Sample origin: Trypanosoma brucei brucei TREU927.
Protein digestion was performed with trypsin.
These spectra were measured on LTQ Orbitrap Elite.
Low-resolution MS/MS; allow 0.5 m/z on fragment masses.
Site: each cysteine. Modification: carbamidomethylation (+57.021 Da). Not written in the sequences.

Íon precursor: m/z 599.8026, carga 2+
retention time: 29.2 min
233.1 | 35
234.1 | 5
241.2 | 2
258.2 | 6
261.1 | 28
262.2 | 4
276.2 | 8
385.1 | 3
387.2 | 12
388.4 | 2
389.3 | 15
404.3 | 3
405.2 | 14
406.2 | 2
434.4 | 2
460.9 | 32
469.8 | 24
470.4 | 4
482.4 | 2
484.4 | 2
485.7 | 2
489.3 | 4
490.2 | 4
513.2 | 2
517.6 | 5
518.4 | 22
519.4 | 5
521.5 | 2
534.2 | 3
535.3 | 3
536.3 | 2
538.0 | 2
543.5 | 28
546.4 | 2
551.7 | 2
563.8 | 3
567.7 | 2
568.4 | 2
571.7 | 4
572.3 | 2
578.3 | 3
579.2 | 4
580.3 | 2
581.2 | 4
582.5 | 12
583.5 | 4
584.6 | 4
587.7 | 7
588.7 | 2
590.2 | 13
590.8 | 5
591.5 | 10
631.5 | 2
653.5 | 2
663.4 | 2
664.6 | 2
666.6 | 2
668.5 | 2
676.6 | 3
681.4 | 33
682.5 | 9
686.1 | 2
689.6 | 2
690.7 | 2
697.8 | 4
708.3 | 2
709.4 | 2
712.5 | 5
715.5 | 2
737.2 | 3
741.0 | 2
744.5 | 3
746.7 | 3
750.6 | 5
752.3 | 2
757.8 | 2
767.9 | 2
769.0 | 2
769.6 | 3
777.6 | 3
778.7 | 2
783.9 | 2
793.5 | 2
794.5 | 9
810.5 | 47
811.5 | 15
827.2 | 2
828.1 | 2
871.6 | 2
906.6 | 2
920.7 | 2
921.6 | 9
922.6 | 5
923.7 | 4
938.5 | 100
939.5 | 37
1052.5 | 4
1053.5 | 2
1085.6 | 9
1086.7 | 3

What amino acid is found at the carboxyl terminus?
The residue is lysine (K).

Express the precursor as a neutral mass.
A neutral mass of 1197.591 Da follows from (m/z − 1.00728) × 2.

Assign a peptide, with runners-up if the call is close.
IFQEYIEEK
Confidence: 99%

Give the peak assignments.
233.1 -> a2, 258.2 -> y2-H2O, 261.1 -> b2, 276.2 -> y2, 387.2 -> y3-H2O, 388.4 -> y3-H2O M+1, 389.3 -> b3, 405.2 -> y3, 406.2 -> y3 M+1, 460.9 -> y7-H2O++, 469.8 -> y7++, 518.4 -> y4, 519.4 -> y4 M+1, 543.5 -> y8++, 681.4 -> y5, 682.5 -> y5 M+1, 794.5 -> b6, 810.5 -> y6, 811.5 -> y6 M+1, 921.6 -> y7-NH3, 922.6 -> y7-NH3 M+1, 938.5 -> y7, 939.5 -> y7 M+1, 1052.5 -> b8, 1053.5 -> b8 M+1, 1085.6 -> y8, 1086.7 -> y8 M+1

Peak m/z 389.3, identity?
That peak, m/z 389.3, is b3: the first 3 residues (IFQ), charge 1+.

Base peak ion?
The signal at m/z 938.5 is annotated y7: the last 7 residues (QEYIEEK), charge 1+.